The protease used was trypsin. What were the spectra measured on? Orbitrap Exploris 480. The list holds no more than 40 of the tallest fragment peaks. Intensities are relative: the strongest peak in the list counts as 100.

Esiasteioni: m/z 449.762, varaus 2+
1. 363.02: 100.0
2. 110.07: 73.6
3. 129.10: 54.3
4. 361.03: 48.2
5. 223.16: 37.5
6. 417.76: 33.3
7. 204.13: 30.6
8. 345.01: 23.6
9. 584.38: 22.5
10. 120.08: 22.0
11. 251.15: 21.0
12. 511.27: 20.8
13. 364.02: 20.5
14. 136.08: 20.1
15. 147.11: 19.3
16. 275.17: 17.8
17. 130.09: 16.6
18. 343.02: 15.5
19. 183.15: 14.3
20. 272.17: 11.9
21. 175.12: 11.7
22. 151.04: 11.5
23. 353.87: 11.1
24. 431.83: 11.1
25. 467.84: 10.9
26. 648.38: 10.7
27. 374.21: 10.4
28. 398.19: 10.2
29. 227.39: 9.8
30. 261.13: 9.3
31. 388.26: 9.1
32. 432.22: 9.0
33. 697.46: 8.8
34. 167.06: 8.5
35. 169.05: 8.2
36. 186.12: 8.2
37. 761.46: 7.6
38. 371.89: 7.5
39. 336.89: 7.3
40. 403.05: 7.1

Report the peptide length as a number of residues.
Length: 8 residues.

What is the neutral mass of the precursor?
In daltons, 897.509, from (m/z − 1.00728) × 2.

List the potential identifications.
HIM[Oxidation]IIAGK
P(correct): 99%

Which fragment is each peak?
- y1, 147.11
- y2, 204.13
- y3, 275.17
- y4, 388.26
- y6, 648.38
- y7, 761.46
- b2, 251.15
- b3, 398.19
- b4, 511.27
- y1-H2O, 129.10
- y1-NH3, 130.09
- y2-H2O, 186.12
- y6-CH4SO, 584.38
- y7-CH4SO, 697.46
- a2, 223.16
- precursor-CH4SO²⁺, 417.76
- IM[Oxidation]I internal, 374.21
- imm(H), 110.07

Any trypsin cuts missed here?
There are none.

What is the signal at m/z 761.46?
The ion observed at m/z 761.46 is y7. It represents the last 7 residues (IMIIAGK), charge 1+.

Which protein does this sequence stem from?
FeS assembly protein SufD (sufD, A0A0H2ZMP6), residues 169 to 176.